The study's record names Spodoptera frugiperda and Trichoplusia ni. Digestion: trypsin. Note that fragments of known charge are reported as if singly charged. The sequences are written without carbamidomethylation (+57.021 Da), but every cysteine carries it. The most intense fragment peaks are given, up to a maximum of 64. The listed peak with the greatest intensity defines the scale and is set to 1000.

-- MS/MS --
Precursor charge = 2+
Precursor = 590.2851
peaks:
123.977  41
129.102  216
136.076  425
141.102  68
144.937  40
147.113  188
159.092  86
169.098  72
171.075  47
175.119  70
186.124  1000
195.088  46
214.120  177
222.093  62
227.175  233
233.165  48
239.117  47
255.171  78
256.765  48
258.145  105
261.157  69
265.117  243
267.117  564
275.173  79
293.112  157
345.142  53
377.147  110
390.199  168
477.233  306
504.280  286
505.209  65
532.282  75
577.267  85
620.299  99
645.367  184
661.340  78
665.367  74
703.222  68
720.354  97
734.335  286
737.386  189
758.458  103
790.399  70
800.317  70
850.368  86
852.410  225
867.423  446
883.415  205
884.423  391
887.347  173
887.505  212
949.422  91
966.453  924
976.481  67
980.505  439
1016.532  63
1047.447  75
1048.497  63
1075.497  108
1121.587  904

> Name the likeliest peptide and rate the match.
NVNDFLSNEK
Posterior probability: 99%

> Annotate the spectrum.
186.124 [a2] | 966.453 [y8] | 477.233 [y4] | 852.410 [y7] | 129.102 [y1-H2O] | 737.386 [y6] | 147.113 [y1] | 214.120 [b2] | 390.199 [y3] | 377.147 [internal NDF] | 258.145 [y2-H2O] | 720.354 [y6-NH3] | 949.422 [y8-NH3] | 1048.497 [y9-NH3]

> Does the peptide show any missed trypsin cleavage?
None present.

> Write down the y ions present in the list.
y1, y3, y4, y6, y7 and y8.

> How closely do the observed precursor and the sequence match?
Compared with the calculated m/z (590.2857), the error amounts to -0.9 ppm.

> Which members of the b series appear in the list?
b2.